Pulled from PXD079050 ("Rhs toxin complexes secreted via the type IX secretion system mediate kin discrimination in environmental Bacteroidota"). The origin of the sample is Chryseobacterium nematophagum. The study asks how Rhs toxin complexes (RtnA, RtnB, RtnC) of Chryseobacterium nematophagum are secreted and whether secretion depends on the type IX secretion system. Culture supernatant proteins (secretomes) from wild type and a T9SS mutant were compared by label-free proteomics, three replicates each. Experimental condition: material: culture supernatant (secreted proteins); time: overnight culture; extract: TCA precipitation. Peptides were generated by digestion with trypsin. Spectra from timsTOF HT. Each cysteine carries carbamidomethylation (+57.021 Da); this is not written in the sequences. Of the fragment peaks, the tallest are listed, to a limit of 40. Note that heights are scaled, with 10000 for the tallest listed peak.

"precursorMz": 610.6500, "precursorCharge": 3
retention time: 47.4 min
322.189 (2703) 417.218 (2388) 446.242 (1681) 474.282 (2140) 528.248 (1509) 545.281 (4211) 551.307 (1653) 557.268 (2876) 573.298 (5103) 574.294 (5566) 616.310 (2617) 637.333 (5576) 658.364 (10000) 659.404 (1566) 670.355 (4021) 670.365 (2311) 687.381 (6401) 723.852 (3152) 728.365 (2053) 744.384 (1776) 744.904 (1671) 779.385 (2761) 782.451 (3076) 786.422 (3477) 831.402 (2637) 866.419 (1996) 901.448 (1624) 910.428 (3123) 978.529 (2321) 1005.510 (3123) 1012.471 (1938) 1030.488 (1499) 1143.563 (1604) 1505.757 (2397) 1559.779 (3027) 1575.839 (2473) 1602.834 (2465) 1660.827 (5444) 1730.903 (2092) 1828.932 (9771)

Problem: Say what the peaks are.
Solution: [(417.22, "y3"), (545.28, "y4"), (658.36, "y5"), (786.42, "y6"), (901.45, "y7"), (1030.49, "y8"), (1143.56, "y9"), (446.24, "b4"), (574.29, "b5"), (687.38, "b6"), (528.25, "y4-NH3"), (1012.47, "y8-H2O"), (557.27, "b5-NH3"), (670.36, "b6-NH3"), (782.45, "b7-H2O")]

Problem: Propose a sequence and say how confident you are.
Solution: LANFQLIEDQLQNQR
Estimated probability: 90%

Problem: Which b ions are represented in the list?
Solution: b4, b5 and b6.

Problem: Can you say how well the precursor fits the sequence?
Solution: Error -8.2 ppm vs. calculated m/z 610.6550.

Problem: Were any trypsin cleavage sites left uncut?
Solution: Zero missed sites.